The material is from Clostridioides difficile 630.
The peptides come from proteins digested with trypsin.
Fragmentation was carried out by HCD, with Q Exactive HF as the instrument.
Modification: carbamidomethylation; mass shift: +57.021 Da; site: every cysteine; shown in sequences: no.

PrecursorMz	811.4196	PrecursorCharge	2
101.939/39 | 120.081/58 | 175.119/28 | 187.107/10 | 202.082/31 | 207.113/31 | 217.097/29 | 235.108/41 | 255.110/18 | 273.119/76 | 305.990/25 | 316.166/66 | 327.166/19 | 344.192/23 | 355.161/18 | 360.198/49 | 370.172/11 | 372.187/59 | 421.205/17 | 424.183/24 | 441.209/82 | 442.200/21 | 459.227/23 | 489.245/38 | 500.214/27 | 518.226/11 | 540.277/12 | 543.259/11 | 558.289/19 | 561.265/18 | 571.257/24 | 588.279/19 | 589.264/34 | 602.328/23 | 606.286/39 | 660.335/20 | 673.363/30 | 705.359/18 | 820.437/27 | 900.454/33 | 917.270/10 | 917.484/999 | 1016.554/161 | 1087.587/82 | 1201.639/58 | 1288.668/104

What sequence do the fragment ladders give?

Precursor m/z 811.4196, charge 2+, neutral mass 1620.825 Da.

y series | from C-terminus | start H2O + H+ (19.018):
y1 175.119: +156.101 = R
y3 360.198: +185.079 = maybe A + N, or G + Q; order not shown
y4 489.245: +129.047 = E
y5 602.328: +113.083 = L/I
y6 673.363: +71.035 = A
y7 820.437: +147.074 = F
y8 917.484: +97.047 = P
y9 1016.554: +99.070 = V
y10 1087.587: +71.033 = A
y11 1201.639: +114.052 = N
y12 1288.668: +87.029 = S
MH+ - last y ion: 333.16 = maybe F + W; order not shown

b ladder, read from the N-terminal end, beginning with a proton (1.007):
b2 235.108: +234.101 = maybe A + Y, or F + S, or H + P; order not shown
b? 421.205: +186.097 = maybe W, or S + V; order not shown
b? 606.286: +185.081 = maybe A + N, or G + Q; order not shown
b? 705.359: +99.073 = V

b 235.108 plus y 1288.668 differs from the neutral mass plus two protons by 99.06 = V

Putting the steps together: <234.101>VSNAVPFALE<185.079>R. This is not a full sequence. I and L are not distinguished.

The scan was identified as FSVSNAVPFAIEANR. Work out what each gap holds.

FS weighs 234.100, for the gap of 234.101.
AN weighs 185.080, for the gap of 185.079.
The whole peptide comes to 1620.826 Da, against 1620.825 measured.

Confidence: 0.99
What each peak is: 917.484 is y8 | 1016.554 is y9 | 1288.668 is y12 | 1087.587 is y10 | 273.119 is internal-SNA | 316.166 is b3-H2O | 372.187 is internal-VSNA | 120.081 is F immonium | 1201.639 is y11 | 360.198 is y3 | 235.108 is b2 | 606.286 is b6 | 489.245 is y4 | 589.264 is b6-NH3 | 900.454 is y8-NH3 | 207.113 is a2 | 202.082 is internal-SN | 673.363 is y6 | 217.097 is b2-H2O | 175.119 is y1 | 820.437 is y7 | 602.328 is y5 | 558.289 is internal-PFAIE | 588.279 is b6-H2O | 705.359 is b7 | 255.110 is internal-SNA-H2O | 421.205 is b4 | 518.226 is b5-NH3 | 187.107 is internal-SV